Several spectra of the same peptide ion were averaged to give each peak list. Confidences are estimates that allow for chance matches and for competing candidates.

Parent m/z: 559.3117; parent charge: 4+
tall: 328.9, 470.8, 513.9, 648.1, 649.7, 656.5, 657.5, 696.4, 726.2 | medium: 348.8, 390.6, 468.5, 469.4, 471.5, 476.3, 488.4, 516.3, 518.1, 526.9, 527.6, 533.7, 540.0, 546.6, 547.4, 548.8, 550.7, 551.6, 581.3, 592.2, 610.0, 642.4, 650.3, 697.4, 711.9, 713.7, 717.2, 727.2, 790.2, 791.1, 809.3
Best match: RSHAEDLKDLEGVKPAVLTR
P(correct): 90%
Mods: none | Explained intensity: 69% | Bond coverage: 9 of 19 | Protein match: Band 3 anion transport protein (Slc4a1, P23562) | Order not shown by the fragments: R1-E5, L10-E11, G12-V13, P15-A16, V17-R20
Ion assignments: 328.9 = y6(2+); 348.8 = b6(2+); 476.3 = y13(3+); 488.4 = y4; 513.9 = y14(3+); 581.3 = b5; 592.2 = y11(2+); 648.1 = b11(2+); 649.7 = y12(2+); 656.5 = y6; 657.5 = y6 isotope; 696.4 = b6; 697.4 = b6 isotope; 713.7 = y13(2+); 726.2 = b13(2+); 790.2 = b14(2+); 809.3 = b7

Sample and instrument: Organism: Rattus norvegicus. Precursor fragmentation: CID. Low-resolution MS/MS; allow 0.5 m/z on fragment masses.